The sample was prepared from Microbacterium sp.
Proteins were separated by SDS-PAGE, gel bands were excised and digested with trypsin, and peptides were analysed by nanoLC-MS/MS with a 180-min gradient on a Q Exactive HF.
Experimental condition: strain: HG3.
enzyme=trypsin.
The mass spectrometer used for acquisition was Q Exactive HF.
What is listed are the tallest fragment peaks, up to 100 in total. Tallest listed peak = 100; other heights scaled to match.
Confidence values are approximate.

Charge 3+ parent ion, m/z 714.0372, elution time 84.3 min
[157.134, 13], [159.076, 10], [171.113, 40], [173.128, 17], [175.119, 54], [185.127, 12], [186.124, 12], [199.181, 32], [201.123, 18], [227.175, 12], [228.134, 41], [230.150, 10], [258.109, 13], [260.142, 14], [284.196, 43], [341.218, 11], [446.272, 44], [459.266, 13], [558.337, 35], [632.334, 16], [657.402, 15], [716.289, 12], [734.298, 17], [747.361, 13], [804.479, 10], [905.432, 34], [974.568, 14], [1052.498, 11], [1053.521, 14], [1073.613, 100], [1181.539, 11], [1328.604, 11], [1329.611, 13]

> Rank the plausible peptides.
GLILADTKFEFGTDADGTLR
Conf.: 0.99

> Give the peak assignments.
175.119: y1, 446.272: y4, 284.196: b3, 171.113: b2, 905.432: y9, 632.334: y6, 1329.611: y12 iso1, 747.361: y7, 186.124: y3-H2O 2+, 1052.498: y10, 1328.604: y12, 1181.539: y11

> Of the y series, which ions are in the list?
y1, y4, y6, y7, y9, y10, y11 and y12.

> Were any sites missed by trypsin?
Count: 1. Location: after K8.

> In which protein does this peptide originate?
Phosphoribosylaminoimidazole-succinocarboxamide synthase (purC, A0A4Y4B7G7, Microbacterium maritypicum), residues 198 to 217; number of other genes with the same peptide: 1.